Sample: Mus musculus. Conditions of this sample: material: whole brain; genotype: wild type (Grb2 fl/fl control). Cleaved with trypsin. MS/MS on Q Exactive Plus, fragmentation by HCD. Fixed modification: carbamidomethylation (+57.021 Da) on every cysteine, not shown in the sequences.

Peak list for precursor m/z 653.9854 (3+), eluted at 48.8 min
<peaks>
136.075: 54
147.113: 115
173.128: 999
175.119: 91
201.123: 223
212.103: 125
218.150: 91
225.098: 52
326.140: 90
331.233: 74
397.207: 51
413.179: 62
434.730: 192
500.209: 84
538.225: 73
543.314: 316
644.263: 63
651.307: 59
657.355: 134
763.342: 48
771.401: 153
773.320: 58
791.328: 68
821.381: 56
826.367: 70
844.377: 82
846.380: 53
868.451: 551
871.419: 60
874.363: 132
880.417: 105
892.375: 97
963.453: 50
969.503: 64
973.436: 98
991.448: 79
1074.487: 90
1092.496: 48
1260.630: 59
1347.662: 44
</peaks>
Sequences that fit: {"TVSTSHSGSFTPNNPDLAK": "confident, 99%"}
PTMs: none | Chemical formula: C83H130N24O31 | Theoretical neutral mass: 1958.9334 Da | Precursor mass error: +0.5 ppm | Matched intensity: 82% | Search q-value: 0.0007 | Protein match: Rap1 GTPase-activating protein 1 (Rap1gap, A2ALS5) | Position in protein: 454-472 | Termini: one end was not made by the enzyme
Peak identities: y1 = 147.113, a2 = 173.128, b2 = 201.123, internal PN = 212.103, y2 = 218.150, internal SH = 225.098, y3 = 331.233, internal PDLA = 397.207, internal STSH = 413.179, y8++ = 434.730, internal PNNPD = 538.225, y5 = 543.314, internal PNNPDL = 651.307, y6 = 657.355, y7 = 771.401, b9-H2O = 826.367, b9 = 844.377, y8 = 868.451, y17-H2O++ = 871.419, y17++ = 880.417, a10 = 963.453, y9 = 969.503, b10-H2O = 973.436, b10 = 991.448, b11-H2O = 1074.487, b11 = 1092.496, y12 = 1260.630, y13 = 1347.662